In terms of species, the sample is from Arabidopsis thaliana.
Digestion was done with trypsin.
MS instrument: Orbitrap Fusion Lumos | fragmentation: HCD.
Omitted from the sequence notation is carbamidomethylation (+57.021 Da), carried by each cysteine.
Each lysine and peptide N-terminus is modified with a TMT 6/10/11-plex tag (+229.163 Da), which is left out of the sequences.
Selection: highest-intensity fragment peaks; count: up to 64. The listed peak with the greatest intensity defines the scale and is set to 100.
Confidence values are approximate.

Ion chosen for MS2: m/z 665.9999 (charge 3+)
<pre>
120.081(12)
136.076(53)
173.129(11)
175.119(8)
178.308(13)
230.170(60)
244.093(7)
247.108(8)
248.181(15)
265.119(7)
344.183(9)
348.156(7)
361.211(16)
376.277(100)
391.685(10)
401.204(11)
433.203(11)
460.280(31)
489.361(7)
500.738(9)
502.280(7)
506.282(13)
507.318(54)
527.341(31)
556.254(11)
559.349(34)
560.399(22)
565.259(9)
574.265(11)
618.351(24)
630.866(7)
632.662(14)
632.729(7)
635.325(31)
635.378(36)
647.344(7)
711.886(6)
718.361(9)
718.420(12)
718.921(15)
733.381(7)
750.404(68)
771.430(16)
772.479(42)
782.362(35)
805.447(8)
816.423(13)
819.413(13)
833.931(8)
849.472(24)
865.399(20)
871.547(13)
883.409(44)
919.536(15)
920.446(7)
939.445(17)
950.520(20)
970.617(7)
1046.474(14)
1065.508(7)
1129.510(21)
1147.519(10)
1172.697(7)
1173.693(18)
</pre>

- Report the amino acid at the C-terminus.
  Lysine, K.

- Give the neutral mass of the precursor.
  Take the m/z, subtract 1.00728, multiply what remains by 3, and you get 1994.978 Da.

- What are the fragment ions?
  376.28: y1 | 507.32: y2 | 635.38: y3 | 750.40: y4 | 849.47: y5 | 950.52: y6 | 506.28: b2 | 635.33: b3 | 782.36: b4 | 883.41: b5 | 1046.47: b6 | 1147.52: b7 | 618.35: y3-NH3 | 733.38: y4-NH3 | 718.36: b4-CH4SO | 819.41: b5-CH4SO | 865.40: b5-H2O | 1129.51: b7-H2O | 244.09: int(DQ) | 247.11: int(TY-H2O) | 265.12: int(TY) | 120.08: imm. F | 136.08: imm. Y | 230.17: cleaved tag

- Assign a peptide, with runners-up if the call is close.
  FEEM(ox)TYTVDQMK [99%]

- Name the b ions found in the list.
  b2, b3, b4, b5, b6 and b7.